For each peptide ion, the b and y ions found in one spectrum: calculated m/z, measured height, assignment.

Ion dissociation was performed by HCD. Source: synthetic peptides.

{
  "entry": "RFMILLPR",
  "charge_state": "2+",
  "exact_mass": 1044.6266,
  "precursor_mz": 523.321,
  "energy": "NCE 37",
  "peakList": {"175.119": [59, "y1"],"272.172": [40, "y2"],"304.177": [3, "b2"],"331.196": [3, "b5++"],"385.256": [13, "y3"],"435.217": [10, "b3"],"498.340": [22, "y4"],"548.301": [38, "b4"],"611.424": [29, "y5"],"661.385": [94, "b5"],"742.464": [61, "y6"],"774.469": [100, "b6"],"871.522": [13, "b7"],"889.533": [97, "y7"]}
}

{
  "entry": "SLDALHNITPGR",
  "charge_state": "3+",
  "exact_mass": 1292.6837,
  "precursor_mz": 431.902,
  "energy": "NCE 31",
  "peakList": {"165.100": [9, "y3++"],"175.119": [100, "y1"],"201.123": [59, "b2"],"232.140": [13, "y2"],"272.166": [3, "y5++"],"316.150": [16, "b3"],"319.169": [3, "b6++"],"329.188": [24, "y6++"],"329.193": [24, "y3"],"397.717": [45, "y7++"],"430.241": [16, "y4"],"432.732": [11, "b8++"],"454.259": [6, "y8++"],"489.778": [7, "y9++"],"500.271": [3, "b5"],"543.325": [20, "y5"],"547.291": [27, "y10++"],"637.330": [4, "b6"],"657.368": [58, "y6"],"794.427": [20, "y7"],"864.457": [18, "b8"]}
}

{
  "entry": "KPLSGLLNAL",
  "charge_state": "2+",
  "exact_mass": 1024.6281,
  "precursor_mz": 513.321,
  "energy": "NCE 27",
  "peakList": {"132.102": [45, "y1"],"203.139": [44, "y2"],"226.155": [6, "b2"],"317.182": [10, "y3"],"339.239": [10, "b3"],"355.234": [5, "b7++"],"412.255": [29, "b8++"],"426.271": [5, "b4"],"430.266": [5, "y4"],"447.774": [30, "b9++"],"483.293": [4, "b5"],"543.350": [2, "y5"],"596.377": [44, "b6"],"709.461": [66, "b7"],"823.504": [100, "b8"],"894.541": [69, "b9"]}
}

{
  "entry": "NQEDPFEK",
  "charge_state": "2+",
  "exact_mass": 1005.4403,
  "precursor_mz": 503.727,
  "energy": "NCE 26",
  "peakList": {"147.113": [16, "y1"],"243.109": [52, "b2"],"260.642": [1, "y4++"],"276.155": [12, "y2"],"318.155": [1, "y5++"],"372.151": [9, "b3"],"423.224": [6, "y3"],"446.706": [12, "y7++"],"520.277": [96, "y4"],"584.231": [1, "b5"],"635.304": [55, "y5"],"731.299": [2, "b6"],"764.346": [100, "y6"],"860.342": [4, "b7"],"892.405": [4, "y7"]}
}

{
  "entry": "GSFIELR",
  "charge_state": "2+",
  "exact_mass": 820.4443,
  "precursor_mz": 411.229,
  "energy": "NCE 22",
  "peakList": {"145.061": [18, "b2"],"175.119": [5, "y1"],"265.668": [3, "y4++"],"288.203": [20, "y2"],"292.129": [16, "b3"],"339.203": [76, "y5++"],"382.719": [5, "y6++"],"405.213": [5, "b4"],"417.246": [100, "y3"],"530.330": [100, "y4"],"677.398": [57, "y5"]}
}

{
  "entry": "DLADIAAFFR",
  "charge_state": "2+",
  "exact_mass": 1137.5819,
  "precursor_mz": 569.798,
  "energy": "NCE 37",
  "peakList": {"175.119": [22, "y1"],"229.118": [100, "b2"],"300.155": [33, "b3"],"306.169": [2, "y5++"],"322.187": [9, "y2"],"415.182": [25, "b4"],"469.256": [14, "y3"],"528.266": [1, "b5"],"540.293": [38, "y4"],"599.304": [1, "b6"],"611.330": [99, "y5"],"724.414": [65, "y6"],"839.441": [62, "y7"],"910.478": [75, "y8"]}
}

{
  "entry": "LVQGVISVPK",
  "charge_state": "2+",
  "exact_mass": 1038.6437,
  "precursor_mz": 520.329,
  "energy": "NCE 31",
  "peakList": {"147.113": [54, "y1"],"213.160": [61, "b2"],"244.166": [88, "y2"],"272.179": [14, "y5++"],"341.218": [25, "b3"],"343.234": [13, "y3"],"398.240": [13, "b4"],"414.253": [30, "y8++"],"430.266": [33, "y4"],"463.787": [24, "y9++"],"543.350": [21, "y5"],"642.419": [12, "y6"],"699.440": [66, "y7"],"827.499": [100, "y8"]}
}

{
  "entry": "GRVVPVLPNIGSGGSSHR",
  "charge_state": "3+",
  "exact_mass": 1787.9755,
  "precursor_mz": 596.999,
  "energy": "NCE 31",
  "peakList": {"175.119": [11, "y1"],"255.163": [5, "b5++"],"300.646": [2, "y6++"],"312.178": [1, "y2"],"344.162": [3, "y7++"],"361.240": [6, "b7++"],"372.673": [3, "y8++"],"409.766": [5, "b8++"],"412.267": [7, "b4"],"429.215": [3, "y9++"],"466.787": [4, "b9++"],"486.236": [4, "y10++"],"486.242": [4, "y4"],"509.319": [2, "b5"],"523.329": [3, "b10++"],"534.763": [35, "y11++"],"543.263": [6, "y5"],"600.285": [18, "y6"],"608.388": [40, "b6"],"687.317": [22, "y7"],"689.365": [2, "y14++"],"721.472": [100, "b7"],"744.338": [79, "y8"],"857.422": [16, "y9"],"932.568": [27, "b9"],"971.465": [12, "y10"],"1068.518": [18, "y11"]}
}

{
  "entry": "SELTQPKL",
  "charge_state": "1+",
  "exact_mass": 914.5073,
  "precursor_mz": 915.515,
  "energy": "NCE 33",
  "peakList": {"217.082": [51, "b2"],"260.197": [22, "y2"],"330.166": [37, "b3"],"357.250": [100, "y3"],"431.214": [27, "b4"],"699.440": [8, "y6"]}
}